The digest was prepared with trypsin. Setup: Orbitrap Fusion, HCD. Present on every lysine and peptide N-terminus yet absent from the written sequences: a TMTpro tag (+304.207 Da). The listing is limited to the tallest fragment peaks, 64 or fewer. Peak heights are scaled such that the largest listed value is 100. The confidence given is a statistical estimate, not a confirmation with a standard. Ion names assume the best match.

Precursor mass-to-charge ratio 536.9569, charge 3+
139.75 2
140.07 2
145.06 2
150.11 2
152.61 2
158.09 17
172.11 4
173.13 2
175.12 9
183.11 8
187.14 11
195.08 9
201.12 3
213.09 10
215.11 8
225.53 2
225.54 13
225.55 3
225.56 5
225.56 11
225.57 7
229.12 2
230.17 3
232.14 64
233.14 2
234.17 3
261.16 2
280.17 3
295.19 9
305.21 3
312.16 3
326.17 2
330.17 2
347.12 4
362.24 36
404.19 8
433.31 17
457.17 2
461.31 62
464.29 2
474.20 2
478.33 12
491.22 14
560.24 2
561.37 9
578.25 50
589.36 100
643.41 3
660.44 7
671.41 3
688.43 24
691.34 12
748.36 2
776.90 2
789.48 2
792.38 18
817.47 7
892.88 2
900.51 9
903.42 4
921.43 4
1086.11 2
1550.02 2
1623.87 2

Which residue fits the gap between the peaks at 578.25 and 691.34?
The residue mass of leucine or isoleucine (L/I) is 113.08, which matches the gap of 113.09.

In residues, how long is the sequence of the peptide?
Length: 13 residues.

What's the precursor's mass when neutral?
1607.849 Da; that is (m/z − 1.00728) times 3.

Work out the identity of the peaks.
[(175.12, "y_1 +R"), (232.14, "y_2 +G"), (404.19, "y_4 +GD"), (491.22, "y_5 +S"), (578.25, "y_6 +S"), (691.34, "y_7 +I"), (792.38, "y_8 +T"), (921.43, "y_9 +E"), (362.24, "b_1 +G"), (461.31, "b_2 +V"), (589.36, "b_3 +Q"), (688.43, "b_4 +V"), (817.47, "b_5 +E"), (158.09, "y_1-17"), (215.11, "y_2-17"), (474.20, "y_5-17"), (560.24, "y_6-18"), (903.42, "y_9-18"), (671.41, "b_4-17"), (900.51, "b_6-18"), (433.31, "a_2"), (561.37, "a_3"), (660.44, "a_4"), (789.48, "a_5"), (145.06, "internal-SG"), (173.13, "internal-IS-28"), (183.11, "internal-IS-18"), (201.12, "internal-IS"), (229.12, "internal-VE"), (312.16, "internal-VET-18"), (330.17, "internal-VET"), (347.12, "internal-SSGD"), (305.21, "whole tag")]

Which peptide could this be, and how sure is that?
GVQVETISSGDGR (99%)

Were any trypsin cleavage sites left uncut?
Zero.

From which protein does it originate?
Peptidyl-prolyl cis-trans isomerase FKBP1A (Fkbp1a, Q62658), residues 2 to 14.

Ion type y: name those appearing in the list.
y1, y2, y4, y5, y6, y7, y8 and y9.